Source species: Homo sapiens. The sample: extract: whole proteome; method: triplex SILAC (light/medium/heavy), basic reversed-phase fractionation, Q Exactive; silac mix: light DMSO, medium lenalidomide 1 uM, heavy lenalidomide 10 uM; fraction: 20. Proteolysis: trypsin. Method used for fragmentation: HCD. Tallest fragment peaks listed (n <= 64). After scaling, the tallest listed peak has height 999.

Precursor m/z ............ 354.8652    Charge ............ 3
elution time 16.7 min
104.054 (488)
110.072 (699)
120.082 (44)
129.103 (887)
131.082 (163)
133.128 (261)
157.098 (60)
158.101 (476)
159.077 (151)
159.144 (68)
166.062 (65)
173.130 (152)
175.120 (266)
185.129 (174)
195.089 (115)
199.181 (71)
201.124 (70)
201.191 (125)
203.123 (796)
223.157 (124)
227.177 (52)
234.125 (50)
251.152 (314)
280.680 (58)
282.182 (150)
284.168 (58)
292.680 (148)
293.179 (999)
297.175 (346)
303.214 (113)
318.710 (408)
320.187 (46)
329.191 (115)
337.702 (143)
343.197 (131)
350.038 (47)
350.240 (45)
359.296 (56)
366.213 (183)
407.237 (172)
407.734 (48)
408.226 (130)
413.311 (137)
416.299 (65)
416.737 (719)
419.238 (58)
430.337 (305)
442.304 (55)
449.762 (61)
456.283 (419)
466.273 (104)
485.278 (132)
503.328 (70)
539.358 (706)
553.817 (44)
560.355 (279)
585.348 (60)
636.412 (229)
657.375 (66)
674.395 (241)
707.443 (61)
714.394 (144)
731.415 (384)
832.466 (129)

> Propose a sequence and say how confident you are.
MVTGNGSLKR
Match probability: 99%

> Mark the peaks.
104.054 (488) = Imm-M
110.072 (699) = unassigned
120.082 (44) = unassigned
129.103 (887) = unassigned
131.082 (163) = unassigned
133.128 (261) = unassigned
157.098 (60) = unassigned
158.101 (476) = unassigned
159.077 (151) = unassigned
159.144 (68) = unassigned
166.062 (65) = unassigned
173.130 (152) = unassigned
175.120 (266) = y1
185.129 (174) = unassigned
195.089 (115) = unassigned
199.181 (71) = unassigned
201.124 (70) = unassigned
201.191 (125) = unassigned
203.123 (796) = a2
223.157 (124) = unassigned
227.177 (52) = unassigned
234.125 (50) = unassigned
251.152 (314) = unassigned
280.680 (58) = y5++
282.182 (150) = unassigned
284.168 (58) = unassigned
292.680 (148) = unassigned
293.179 (999) = unassigned
297.175 (346) = unassigned
303.214 (113) = y2
318.710 (408) = unassigned
320.187 (46) = unassigned
329.191 (115) = y6-NH3++
337.702 (143) = y6++
343.197 (131) = unassigned
350.038 (47) = unassigned
350.240 (45) = unassigned
359.296 (56) = unassigned
366.213 (183) = y7++
407.237 (172) = unassigned
407.734 (48) = y8-H2O++
408.226 (130) = y8-NH3++
413.311 (137) = unassigned
416.299 (65) = y3
416.737 (719) = y8++
419.238 (58) = unassigned
430.337 (305) = unassigned
442.304 (55) = unassigned
449.762 (61) = unassigned
456.283 (419) = unassigned
466.273 (104) = y9++
485.278 (132) = unassigned
503.328 (70) = y4
539.358 (706) = unassigned
553.817 (44) = unassigned
560.355 (279) = y5
585.348 (60) = unassigned
636.412 (229) = unassigned
657.375 (66) = y6-NH3
674.395 (241) = y6
707.443 (61) = unassigned
714.394 (144) = y7-NH3
731.415 (384) = y7
832.466 (129) = y8

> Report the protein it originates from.
DNA mismatch repair protein Msh6 (MSH6, P52701), residues 303 to 312.